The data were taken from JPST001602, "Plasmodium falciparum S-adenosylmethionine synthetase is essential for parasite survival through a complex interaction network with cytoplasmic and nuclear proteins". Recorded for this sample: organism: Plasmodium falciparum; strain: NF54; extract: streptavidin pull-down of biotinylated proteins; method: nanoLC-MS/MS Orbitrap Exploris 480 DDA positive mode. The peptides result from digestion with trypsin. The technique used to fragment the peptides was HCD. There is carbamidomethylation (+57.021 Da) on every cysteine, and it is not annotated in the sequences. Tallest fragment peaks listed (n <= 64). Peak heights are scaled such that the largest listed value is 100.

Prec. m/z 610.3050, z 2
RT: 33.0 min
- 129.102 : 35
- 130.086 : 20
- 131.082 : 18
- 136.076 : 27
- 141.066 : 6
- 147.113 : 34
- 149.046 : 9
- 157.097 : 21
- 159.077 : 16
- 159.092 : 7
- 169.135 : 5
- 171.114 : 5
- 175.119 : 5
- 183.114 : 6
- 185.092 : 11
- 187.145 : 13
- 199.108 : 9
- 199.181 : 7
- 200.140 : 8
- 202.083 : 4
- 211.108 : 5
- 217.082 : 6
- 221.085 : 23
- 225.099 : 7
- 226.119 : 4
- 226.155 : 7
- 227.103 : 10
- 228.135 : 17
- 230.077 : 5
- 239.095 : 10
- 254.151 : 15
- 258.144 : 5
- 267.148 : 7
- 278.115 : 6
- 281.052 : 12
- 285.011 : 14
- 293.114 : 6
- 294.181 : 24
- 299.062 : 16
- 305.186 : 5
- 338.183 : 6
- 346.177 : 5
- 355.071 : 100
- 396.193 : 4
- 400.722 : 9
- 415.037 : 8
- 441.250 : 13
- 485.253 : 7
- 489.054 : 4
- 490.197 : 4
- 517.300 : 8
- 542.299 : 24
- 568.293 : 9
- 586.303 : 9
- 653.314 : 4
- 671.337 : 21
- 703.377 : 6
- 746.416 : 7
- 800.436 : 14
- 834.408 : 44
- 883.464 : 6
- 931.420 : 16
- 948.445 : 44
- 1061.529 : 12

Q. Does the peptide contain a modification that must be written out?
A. No.

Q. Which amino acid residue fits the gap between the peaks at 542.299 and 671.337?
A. Gap 129.038: glutamate (E), residue mass 129.043.

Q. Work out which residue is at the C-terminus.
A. Lysine (K).

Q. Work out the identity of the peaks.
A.
- 948.445: y7
- 834.408: y6
- 129.102: y1-H2O
- 147.113: y1
- 136.076: imm(Y)
- 542.299: y4
- 294.181: y2
- 671.337: y5
- 130.086: y1-NH3
- 131.082: a2
- 159.077: b2
- 931.420: y7-NH3
- 254.151: b3-H2O
- 441.250: y3
- 1061.529: y8
- 141.066: b2-H2O
- 396.193: internal TFF

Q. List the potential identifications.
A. GTLNYETFFK
Certainty: 99%
Other possibilities: n/a

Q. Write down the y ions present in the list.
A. y1, y2, y3, y4, y5, y6, y7 and y8.

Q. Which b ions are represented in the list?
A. b2.

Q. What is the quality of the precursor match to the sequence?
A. That is an error of +2.8 ppm, since the calculated m/z is 610.3033.